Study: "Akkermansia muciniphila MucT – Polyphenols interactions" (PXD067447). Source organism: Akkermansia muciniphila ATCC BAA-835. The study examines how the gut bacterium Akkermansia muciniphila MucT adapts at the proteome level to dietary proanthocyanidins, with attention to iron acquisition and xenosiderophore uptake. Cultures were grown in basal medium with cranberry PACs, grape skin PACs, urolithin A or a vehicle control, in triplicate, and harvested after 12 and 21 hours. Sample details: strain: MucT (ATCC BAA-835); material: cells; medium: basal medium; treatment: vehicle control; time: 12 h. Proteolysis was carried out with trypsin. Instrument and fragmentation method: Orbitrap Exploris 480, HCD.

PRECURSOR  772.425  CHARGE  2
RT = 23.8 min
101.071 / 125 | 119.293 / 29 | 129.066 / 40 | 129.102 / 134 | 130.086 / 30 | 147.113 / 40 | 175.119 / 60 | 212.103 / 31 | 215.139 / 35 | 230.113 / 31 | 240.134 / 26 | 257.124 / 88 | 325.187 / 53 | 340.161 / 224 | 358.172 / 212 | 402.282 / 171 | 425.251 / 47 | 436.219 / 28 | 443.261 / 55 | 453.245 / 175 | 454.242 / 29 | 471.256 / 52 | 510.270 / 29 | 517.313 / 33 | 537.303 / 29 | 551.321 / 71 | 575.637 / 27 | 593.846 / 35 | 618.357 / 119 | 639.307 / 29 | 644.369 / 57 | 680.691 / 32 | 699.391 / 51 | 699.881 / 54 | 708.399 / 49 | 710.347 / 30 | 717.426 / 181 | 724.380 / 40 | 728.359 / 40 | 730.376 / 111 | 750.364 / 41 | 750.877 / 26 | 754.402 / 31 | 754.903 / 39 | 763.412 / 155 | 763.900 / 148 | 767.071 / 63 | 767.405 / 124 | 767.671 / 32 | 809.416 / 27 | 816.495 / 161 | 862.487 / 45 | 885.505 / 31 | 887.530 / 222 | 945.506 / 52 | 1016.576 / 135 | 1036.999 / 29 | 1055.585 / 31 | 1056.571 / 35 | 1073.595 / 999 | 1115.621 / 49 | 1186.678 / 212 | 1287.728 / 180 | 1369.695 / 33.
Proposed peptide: GAQTIGEAVVTDVRK - very strong, 99%
Theoretical neutral mass: 1542.8366 Da | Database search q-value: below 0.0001 | Neutral mass: 1542.835 Da | Order not shown by the fragments: G1-A2, V13-R14
Marked peaks:
101.071 / 125 a(2) | 119.293 / 29 unknown | 129.066 / 40 b(2) | 129.102 / 134 y(1)-H2O | 130.086 / 30 y(1)-NH3 | 147.113 / 40 y(1) | 175.119 / 60 unknown | 212.103 / 31 internal QT-H2O | 215.139 / 35 internal TI | 230.113 / 31 internal QT | 240.134 / 26 unknown | 257.124 / 88 b(3) | 325.187 / 53 unknown | 340.161 / 224 b(4)-H2O | 358.172 / 212 b(4) | 402.282 / 171 y(3) | 425.251 / 47 unknown | 436.219 / 28 unknown | 443.261 / 55 a(5) | 453.245 / 175 b(5)-H2O | 454.242 / 29 unknown | 471.256 / 52 b(5) | 510.270 / 29 b(6)-H2O | 517.313 / 33 y(4) | 537.303 / 29 y(10)^2 | 551.321 / 71 unknown | 575.637 / 27 unknown | 593.846 / 35 y(11)^2 | 618.357 / 119 y(5) | 639.307 / 29 b(7)-H2O | 644.369 / 57 y(12)^2 | 680.691 / 32 unknown | 699.391 / 51 y(13)-H2O^2 | 699.881 / 54 y(13)-NH3^2 | 708.399 / 49 y(13)^2 | 710.347 / 30 b(8)-H2O | 717.426 / 181 y(6) | 724.380 / 40 unknown | 728.359 / 40 b(8) | 730.376 / 111 unknown | 750.364 / 41 unknown | 750.877 / 26 unknown | 754.402 / 31 unknown | 754.903 / 39 unknown | 763.412 / 155 unknown | 763.900 / 148 unknown | 767.071 / 63 unknown | 767.405 / 124 unknown | 767.671 / 32 unknown | 809.416 / 27 b(9)-H2O | 816.495 / 161 y(7) | 862.487 / 45 unknown | 885.505 / 31 unknown | 887.530 / 222 y(8) | 945.506 / 52 unknown | 1016.576 / 135 y(9) | 1036.999 / 29 unknown | 1055.585 / 31 y(10)-H2O | 1056.571 / 35 y(10)-NH3 | 1073.595 / 999 y(10) | 1115.621 / 49 unknown | 1186.678 / 212 y(11) | 1287.728 / 180 y(12) | 1369.695 / 33 unknown.